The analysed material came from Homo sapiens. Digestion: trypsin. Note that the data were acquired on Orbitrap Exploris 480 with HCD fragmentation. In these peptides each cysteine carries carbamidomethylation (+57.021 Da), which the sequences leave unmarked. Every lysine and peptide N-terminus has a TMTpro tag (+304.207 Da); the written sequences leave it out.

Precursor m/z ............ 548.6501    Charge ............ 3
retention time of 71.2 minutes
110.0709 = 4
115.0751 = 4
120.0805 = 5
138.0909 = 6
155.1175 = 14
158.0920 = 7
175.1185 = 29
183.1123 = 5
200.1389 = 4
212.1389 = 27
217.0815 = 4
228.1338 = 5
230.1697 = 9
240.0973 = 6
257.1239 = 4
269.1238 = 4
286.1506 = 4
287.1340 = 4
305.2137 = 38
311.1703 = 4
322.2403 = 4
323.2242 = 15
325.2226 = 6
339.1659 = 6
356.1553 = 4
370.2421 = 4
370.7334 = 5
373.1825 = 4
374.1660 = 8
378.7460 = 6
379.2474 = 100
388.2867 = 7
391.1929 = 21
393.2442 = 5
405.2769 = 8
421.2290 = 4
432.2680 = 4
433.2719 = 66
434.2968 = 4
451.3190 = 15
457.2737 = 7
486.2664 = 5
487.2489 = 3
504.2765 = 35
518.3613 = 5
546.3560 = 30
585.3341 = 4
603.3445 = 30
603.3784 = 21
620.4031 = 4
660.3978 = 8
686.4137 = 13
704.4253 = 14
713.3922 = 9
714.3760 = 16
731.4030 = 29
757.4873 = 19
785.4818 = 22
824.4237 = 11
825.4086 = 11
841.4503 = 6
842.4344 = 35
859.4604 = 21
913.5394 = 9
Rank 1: QLGT[Dehydrated]VQQVISER
Posterior probability: 0.55
Ions assigned:
110.0709 = 4 none
115.0751 = 4 none
120.0805 = 5 none
138.0909 = 6 none
155.1175 = 14 int. T[Dehydrated]V-CO
158.0920 = 7 y1-NH3
175.1185 = 29 y1
183.1123 = 5 int. T[Dehydrated]V
200.1389 = 4 int. VQ-CO
212.1389 = 27 none
217.0815 = 4 int. SE
228.1338 = 5 int. VQ
230.1697 = 9 none
240.0973 = 6 none
257.1239 = 4 int. QQ
269.1238 = 4 none
286.1506 = 4 y2-H2O
287.1340 = 4 y2-NH3
305.2137 = 38 tag ion
311.1703 = 4 int. T[Dehydrated]VQ
322.2403 = 4 none
323.2242 = 15 none
325.2226 = 6 none
339.1659 = 6 none
356.1553 = 4 none
370.2421 = 4 none
370.7334 = 5 none
373.1825 = 4 y3-H2O
374.1660 = 8 y3-NH3
378.7460 = 6 none
379.2474 = 100 none
388.2867 = 7 none
391.1929 = 21 y3
393.2442 = 5 none
405.2769 = 8 a1
421.2290 = 4 y7-H2O++
432.2680 = 4 none
433.2719 = 66 b1
434.2968 = 4 none
451.3190 = 15 none
457.2737 = 7 none
486.2664 = 5 y4-H2O
487.2489 = 3 y4-NH3
504.2765 = 35 y4
518.3613 = 5 a2
546.3560 = 30 b2
585.3341 = 4 y5-H2O
603.3445 = 30 y5
603.3784 = 21 b3
620.4031 = 4 none
660.3978 = 8 none
686.4137 = 13 b4
704.4253 = 14 none
713.3922 = 9 y6-H2O
714.3760 = 16 y6-NH3
731.4030 = 29 y6
757.4873 = 19 a5
785.4818 = 22 b5
824.4237 = 11 none
825.4086 = 11 none
841.4503 = 6 y7-H2O
842.4344 = 35 y7-NH3
859.4604 = 21 y7
913.5394 = 9 b6